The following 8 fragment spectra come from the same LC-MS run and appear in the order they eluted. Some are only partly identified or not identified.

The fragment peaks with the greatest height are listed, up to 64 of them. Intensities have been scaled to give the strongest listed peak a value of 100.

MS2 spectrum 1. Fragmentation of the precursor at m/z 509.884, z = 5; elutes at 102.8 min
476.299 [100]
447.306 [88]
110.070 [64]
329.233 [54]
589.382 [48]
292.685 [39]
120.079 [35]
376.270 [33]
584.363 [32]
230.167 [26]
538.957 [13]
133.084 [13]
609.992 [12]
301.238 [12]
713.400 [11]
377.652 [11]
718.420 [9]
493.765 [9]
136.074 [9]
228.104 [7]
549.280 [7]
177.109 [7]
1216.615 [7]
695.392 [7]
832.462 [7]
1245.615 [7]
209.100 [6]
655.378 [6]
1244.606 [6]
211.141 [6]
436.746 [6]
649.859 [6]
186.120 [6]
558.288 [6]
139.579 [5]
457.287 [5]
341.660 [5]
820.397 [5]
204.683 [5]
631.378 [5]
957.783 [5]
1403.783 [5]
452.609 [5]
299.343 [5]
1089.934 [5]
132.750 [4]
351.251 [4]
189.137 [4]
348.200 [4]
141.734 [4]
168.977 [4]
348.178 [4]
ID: [+229.1629]-VFLENVIRDAVTYT[-18.0106]EHAK[+229.1629]
Confidence: unlikely, 30%
Close rivals: [+229.1629]-VFLENVIRDAVT[-18.0106]YTEHAK[+229.1629] [unlikely, 30%]; [+229.1629]-VFLENVIRD[-18.0106]AVTYTEHAK[+229.1629] [unlikely, 20%]; [+229.1629]-VFLENVIRDAVTYTE[-18.0106]HAK[+229.1629] [unlikely, 5%]
The peaks do not settle the modification site.
Observed mass: 2544.384 Da
Fragment matches, assuming the first: 376.27 = y1, 447.31 = y2, 584.36 = y3, 292.69 = y3(2+), 713.40 = y4, 538.96 = y12(3+), 609.99 = y14(3+), 329.23 = b1, 476.30 = b2, 589.38 = b3, 718.42 = b4, 832.46 = b5, 695.39 = y4-18, 348.20 = y4-18(2+), 649.86 = b9-17(2+), 301.24 = a1, 209.10 = int. HA, 110.07 = immonium H, 120.08 = immonium F, 136.07 = immonium Y, 230.17 = cleaved tag

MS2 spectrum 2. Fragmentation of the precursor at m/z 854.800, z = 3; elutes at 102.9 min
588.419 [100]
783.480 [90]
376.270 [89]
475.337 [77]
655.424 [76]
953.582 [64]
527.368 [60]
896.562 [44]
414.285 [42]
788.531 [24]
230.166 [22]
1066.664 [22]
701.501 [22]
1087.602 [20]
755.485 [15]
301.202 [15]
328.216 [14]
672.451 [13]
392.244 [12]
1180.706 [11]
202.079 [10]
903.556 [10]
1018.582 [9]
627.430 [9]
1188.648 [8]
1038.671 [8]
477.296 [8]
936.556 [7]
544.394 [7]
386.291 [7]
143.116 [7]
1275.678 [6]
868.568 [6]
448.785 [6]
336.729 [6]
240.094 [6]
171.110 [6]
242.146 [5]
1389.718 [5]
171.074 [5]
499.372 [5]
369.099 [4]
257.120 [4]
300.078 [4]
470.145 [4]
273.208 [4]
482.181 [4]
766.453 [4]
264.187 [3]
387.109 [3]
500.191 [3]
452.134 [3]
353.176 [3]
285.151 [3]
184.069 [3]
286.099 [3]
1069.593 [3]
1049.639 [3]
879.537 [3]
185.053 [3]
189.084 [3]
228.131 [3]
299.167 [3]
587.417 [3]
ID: [+229.1629]-IAALNALAAC[+57.0215]NYLPQ[+0.9840]SREK[+229.1629]
Confidence: unlikely, 35%
Close rivals: [+229.1629]-IAALNALAAC[+57.0215]NYLPQSREK[+229.1629] isolated at M+1 [unlikely, 10%]; [+229.1629]-IAALNALAAC[+57.0215]N[+0.9840]YLPQSREK[+229.1629] [unlikely, 5%]
The 1 Da shift has two readings: isotope or deamidation.
Observed mass: 2561.378 Da
Fragment matches, assuming the first: 376.27 = y1, 414.29 = b2, 783.48 = b6, 896.56 = b7, 766.45 = b6-17, 879.54 = b7-17, 386.29 = a2, 755.49 = a6, 868.57 = a7, 299.17 = int. ALN, 230.17 = cleaved tag

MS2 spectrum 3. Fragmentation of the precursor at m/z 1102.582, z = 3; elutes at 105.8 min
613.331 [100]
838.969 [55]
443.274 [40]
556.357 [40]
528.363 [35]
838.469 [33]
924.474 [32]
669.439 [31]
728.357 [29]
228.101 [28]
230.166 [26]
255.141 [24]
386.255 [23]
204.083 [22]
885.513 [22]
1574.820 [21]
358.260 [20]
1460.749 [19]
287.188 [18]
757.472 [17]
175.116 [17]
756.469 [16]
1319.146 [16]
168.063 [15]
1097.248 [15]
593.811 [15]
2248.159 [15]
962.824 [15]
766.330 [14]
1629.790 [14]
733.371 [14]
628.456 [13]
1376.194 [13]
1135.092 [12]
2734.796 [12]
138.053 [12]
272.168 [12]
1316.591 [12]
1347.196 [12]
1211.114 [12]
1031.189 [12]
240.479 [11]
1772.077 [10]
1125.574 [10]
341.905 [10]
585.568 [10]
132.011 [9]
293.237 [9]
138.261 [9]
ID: [+229.1629]-GVGIISEGNETVEDIAARLN[+0.9840]IPVN[+0.9840]QVNPR
Confidence: likely, 80%
Observed mass: 3304.724 Da
Fragment matches: 175.12 = y1, 272.17 = y2, 613.33 = y5, 728.36 = y6, 924.47 = y8, 838.97 = y15(2+), 1125.57 = y20(2+), 1211.11 = y22(2+), 1319.15 = y24(2+), 287.19 = b1, 386.26 = b2, 443.27 = b3, 556.36 = b4, 669.44 = b5, 756.47 = b6, 885.51 = b7, 1629.79 = b14, 1135.09 = b20(2+), 1347.20 = b24(2+), 1460.75 = b26(2+), 255.14 = y2-17, 358.26 = a2, 528.36 = a4, 230.17 = cleaved tag

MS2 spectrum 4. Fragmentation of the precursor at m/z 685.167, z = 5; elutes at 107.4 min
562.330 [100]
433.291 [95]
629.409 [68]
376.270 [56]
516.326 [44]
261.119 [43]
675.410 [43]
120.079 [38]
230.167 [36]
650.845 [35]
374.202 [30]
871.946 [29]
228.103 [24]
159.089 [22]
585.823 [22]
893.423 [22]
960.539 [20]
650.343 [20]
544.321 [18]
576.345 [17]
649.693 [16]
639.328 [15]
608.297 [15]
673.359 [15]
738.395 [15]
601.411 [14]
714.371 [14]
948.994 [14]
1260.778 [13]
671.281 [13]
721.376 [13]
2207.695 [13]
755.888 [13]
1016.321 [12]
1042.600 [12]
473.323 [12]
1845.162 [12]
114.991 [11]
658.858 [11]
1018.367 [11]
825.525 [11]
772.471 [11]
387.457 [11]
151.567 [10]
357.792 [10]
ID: TGK[+229.1629]IPVTDEEQTNVPYIYAIGDILEGK[+229.1629]
Confidence: probable, 90%
Elemental formula: C149[13C]8H251N33[15N]2O49 | Calculated mass: 3420.8434 Da | Cleavages seen: 11 of 26 | Protein match: Thioredoxin reductase 1, cytoplasmic (Txnrd1, Q9JMH6) | Observed mass: 3420.799 Da
Fragment matches: 376.27 = y1, 433.29 = y2, 562.33 = y3, 675.41 = y4, 960.54 = y7, 516.33 = b3, 629.41 = b4, 825.53 = b6, 585.82 = b9(2+), 650.34 = b10(2+), 714.37 = b11(2+), 544.32 = y3-18, 755.89 = b12-18(2+), 601.41 = a4, 261.12 = int. PY, 374.20 = int. PYI, 608.30 = int. PYIYA, 671.28 = int. PVTDEE, 721.38 = int. PYIYAI, 230.17 = cleaved tag

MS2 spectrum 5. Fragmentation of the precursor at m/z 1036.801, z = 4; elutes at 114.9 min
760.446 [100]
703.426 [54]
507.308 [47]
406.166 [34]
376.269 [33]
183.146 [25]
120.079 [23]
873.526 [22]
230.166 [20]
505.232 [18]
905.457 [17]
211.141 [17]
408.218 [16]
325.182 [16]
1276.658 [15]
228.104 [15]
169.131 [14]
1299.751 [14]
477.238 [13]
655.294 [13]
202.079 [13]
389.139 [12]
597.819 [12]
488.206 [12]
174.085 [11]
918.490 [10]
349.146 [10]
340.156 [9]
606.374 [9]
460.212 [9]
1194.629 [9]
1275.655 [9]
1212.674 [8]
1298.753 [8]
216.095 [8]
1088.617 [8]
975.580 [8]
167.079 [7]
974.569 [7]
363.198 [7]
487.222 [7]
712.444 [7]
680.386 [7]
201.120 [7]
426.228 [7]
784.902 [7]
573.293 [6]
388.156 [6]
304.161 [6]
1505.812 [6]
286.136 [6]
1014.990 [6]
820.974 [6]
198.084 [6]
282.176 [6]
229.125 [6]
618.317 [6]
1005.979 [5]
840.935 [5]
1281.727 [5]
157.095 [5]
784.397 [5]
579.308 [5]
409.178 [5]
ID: NSFGVIPSTPLAIHTPLM[+15.9949]PNQSIDVSLPLNTLGPVMK[+229.1629]
Confidence: likely, 80%
Observed mass: 4143.175 Da
Fragment matches: 376.27 = y1, 507.31 = y2, 606.37 = y3, 703.43 = y4, 760.45 = y5, 873.53 = y6, 974.57 = y7, 1088.62 = y8, 1298.75 = y10, 202.08 = b2, 349.15 = b3, 406.17 = b4, 505.23 = b5, 618.32 = b6, 1281.73 = y10-17, 388.16 = b4-18, 389.14 = b4-17, 487.22 = b5-18, 488.21 = b5-17, 174.09 = a2, 477.24 = a5, 157.10 = int. GV, 183.15 = int. IP-28, 198.08 = int. QS-18, 201.12 = int. SI, 211.14 = int. IP, 216.10 = int. QS, 282.18 = int. PLA, 286.14 = int. PST, 304.16 = int. FGV, 325.18 = int. PLN, 340.16 = int. PNQ, 426.23 = int. PLNT, 655.29 = int. PNQSID, 120.08 = immonium F, 230.17 = cleaved tag, 975.58 = y7 13C

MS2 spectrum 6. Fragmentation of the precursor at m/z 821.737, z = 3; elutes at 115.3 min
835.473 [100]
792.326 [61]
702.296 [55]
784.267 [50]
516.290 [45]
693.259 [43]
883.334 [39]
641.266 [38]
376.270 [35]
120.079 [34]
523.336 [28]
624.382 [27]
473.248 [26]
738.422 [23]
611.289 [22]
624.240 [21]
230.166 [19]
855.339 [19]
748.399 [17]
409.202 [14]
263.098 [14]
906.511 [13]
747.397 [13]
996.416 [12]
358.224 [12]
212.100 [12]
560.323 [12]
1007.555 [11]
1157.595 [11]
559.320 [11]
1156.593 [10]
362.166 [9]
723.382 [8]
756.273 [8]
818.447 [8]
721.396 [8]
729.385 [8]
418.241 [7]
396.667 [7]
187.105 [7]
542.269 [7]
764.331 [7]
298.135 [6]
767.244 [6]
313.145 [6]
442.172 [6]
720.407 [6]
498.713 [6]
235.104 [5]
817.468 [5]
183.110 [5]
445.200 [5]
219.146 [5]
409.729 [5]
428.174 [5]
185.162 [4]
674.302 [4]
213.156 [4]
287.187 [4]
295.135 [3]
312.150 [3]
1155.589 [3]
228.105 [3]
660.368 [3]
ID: [+229.1629]-GADC[+47.9847]C[+57.0215]VLVFDVTAPNTFK[+229.1629]
Confidence: probable, 90%
Elemental formula: C102[13C]8H173N23[15N]2O34S2 | Calculated mass: 2462.2227 Da | Cleavages seen: 14 of 17 | Protein match: Ras-related protein Rab-7a (Rab7a, P51150) | Observed mass: 2462.189 Da
Fragment matches: 376.27 = y1, 523.34 = y2, 624.38 = y3, 738.42 = y4, 835.47 = y5, 418.24 = y5(2+), 906.51 = y6, 1007.56 = y7, 287.19 = b1, 358.22 = b2, 473.25 = b3, 624.24 = b4, 784.27 = b5, 883.33 = b6, 996.42 = b7, 720.41 = y4-18, 721.40 = y4-17, 817.47 = y5-18, 818.45 = y5-17, 409.73 = y5-17(2+), 756.27 = a5, 855.34 = a6, 185.16 = int. VL-28, 212.10 = int. PN, 213.16 = int. VL, 235.10 = int. FD-28, 263.10 = int. FD, 295.14 = int. PNT-18, 313.15 = int. PNT, 362.17 = int. VFD, 120.08 = immonium F, 230.17 = cleaved tag

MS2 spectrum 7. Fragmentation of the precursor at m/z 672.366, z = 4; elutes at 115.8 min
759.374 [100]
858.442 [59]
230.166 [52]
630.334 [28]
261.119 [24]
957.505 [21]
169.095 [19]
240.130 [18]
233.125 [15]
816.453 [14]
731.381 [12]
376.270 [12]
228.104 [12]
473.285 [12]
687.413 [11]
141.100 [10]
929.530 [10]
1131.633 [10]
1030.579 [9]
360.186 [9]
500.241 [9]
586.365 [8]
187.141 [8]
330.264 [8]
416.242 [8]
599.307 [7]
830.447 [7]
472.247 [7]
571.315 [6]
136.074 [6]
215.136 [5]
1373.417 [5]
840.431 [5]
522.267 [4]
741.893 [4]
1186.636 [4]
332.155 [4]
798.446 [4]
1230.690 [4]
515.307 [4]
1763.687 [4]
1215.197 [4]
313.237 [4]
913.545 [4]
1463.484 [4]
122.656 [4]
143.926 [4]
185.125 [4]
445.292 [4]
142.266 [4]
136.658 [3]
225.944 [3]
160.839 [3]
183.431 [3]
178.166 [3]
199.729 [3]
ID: [+229.1629]-WVDEVVPAAPYVTTLETLD[-18.0106]K[+229.1629]
Confidence: probable, 90%
Elemental formula: C120[13C]8H198N24[15N]2O36 | Calculated mass: 2685.4671 Da | Cleavages seen: 15 of 19 | Observed mass: 2685.435 Da
Fragment matches: 376.27 = y1, 473.29 = y2, 586.37 = y3, 687.41 = y4, 816.45 = y5, 929.53 = y6, 1030.58 = y7, 1131.63 = y8, 1230.69 = y9, 416.24 = b1, 515.31 = b2, 630.33 = b3, 759.37 = b4, 858.44 = b5, 957.51 = b6, 798.45 = y5-18, 840.43 = b5-18, 731.38 = a4, 830.45 = a5, 141.10 = int. PA-28, 169.10 = int. PA, 187.14 = int. TL-28, 215.14 = int. TL, 233.13 = int. PY-28, 240.13 = int. PAA, 261.12 = int. PY, 332.16 = int. APY, 360.19 = int. PYV, 500.24 = int. PAAPY, 599.31 = int. PAAPYV, 136.07 = immonium Y, 230.17 = cleaved tag

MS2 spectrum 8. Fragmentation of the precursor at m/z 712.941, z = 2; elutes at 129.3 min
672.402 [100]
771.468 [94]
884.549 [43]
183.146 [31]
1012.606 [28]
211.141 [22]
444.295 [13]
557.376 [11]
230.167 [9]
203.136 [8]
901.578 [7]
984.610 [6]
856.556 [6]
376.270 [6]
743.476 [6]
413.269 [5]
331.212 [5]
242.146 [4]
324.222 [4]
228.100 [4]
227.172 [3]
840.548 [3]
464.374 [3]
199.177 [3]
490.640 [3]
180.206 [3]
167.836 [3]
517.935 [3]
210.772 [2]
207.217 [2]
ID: [+229.1629]-TLIDVLQPLIA
Confidence: confident, 99%
Elemental formula: C64[13C]4H118N13[15N]O18 | Calculated mass: 1423.8853 Da | Cleavages seen: 8 of 10 | Protein match: Tryptophan--tRNA ligase, cytoplasmic (Wars1, P32921) | Observed mass: 1423.867 Da
Fragment matches: 203.14 = y2, 413.27 = y4, 331.21 = b1, 444.30 = b2, 557.38 = b3, 672.40 = b4, 771.47 = b5, 884.55 = b6, 1012.61 = b7, 743.48 = a5, 856.56 = a6, 984.61 = a7, 183.15 = int. PL-28, 199.18 = int. LI-28, 211.14 = int. PL, 227.17 = int. LI, 242.15 = int. LQ, 324.22 = int. PLI, 230.17 = cleaved tag

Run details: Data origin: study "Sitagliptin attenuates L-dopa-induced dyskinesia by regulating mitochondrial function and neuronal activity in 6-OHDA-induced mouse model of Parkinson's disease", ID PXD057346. The sample analysed here came from Mus musculus. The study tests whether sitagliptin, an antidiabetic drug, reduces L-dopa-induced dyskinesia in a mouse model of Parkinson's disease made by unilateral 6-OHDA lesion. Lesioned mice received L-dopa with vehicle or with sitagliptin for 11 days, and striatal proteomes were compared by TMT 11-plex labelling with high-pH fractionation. Recorded for this sample: run type: fraction series; material: striatum; mixed conditions: vehicle + L-dopa and sitagliptin + L-dopa; fraction: fraction 01. The peptides come from proteins digested with trypsin. Note that the data were acquired on Orbitrap Exploris 240 with HCD fragmentation.